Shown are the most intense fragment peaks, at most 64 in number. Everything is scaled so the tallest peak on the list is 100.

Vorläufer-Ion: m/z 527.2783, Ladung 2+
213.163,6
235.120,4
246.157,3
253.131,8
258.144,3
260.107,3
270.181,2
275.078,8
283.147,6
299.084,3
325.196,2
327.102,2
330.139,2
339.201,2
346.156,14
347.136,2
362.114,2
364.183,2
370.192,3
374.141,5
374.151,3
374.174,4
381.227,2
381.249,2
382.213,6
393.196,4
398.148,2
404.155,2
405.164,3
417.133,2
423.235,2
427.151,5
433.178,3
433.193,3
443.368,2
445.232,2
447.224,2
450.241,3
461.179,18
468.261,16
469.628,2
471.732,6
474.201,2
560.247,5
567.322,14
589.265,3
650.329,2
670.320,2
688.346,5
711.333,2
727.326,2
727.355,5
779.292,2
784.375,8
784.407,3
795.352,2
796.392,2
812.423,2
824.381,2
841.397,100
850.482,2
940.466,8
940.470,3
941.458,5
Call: IVGGC(cam)VSKPH, 99%
Formula: C45H76N14O13S
Bond coverage: 8 of 9
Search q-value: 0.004
Precursor neutral mass: 1052.542 Da
Specificity: one end was not made by the enzyme
Order not fixed by the main ion series: P9-H10
Assignments: {"213.163": "b(2)", "235.120": "y(2)-H2O", "253.131": "y(2)", "260.107": "int C(cam)V", "270.181": "b(3)", "275.078": "int GGC(cam)", "347.136": "int C(cam)VS", "364.183": "y(6)(2+)", "374.151": "int VGGC(cam)", "381.227": "y(3)", "450.241": "y(4)-H2O", "468.261": "y(4)", "567.322": "y(5)", "727.355": "y(6)", "784.375": "y(7)", "784.407": "b(8)-NH3", "824.381": "y(8)-NH3", "841.397": "y(8)", "940.466": "y(9)"}

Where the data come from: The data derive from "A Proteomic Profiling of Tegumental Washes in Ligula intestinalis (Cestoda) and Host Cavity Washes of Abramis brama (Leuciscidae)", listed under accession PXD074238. Conditions of this sample: extract: PBS wash with protease inhibitors. Proteolysis was carried out with trypsin. Source instrument: timsTOF Pro.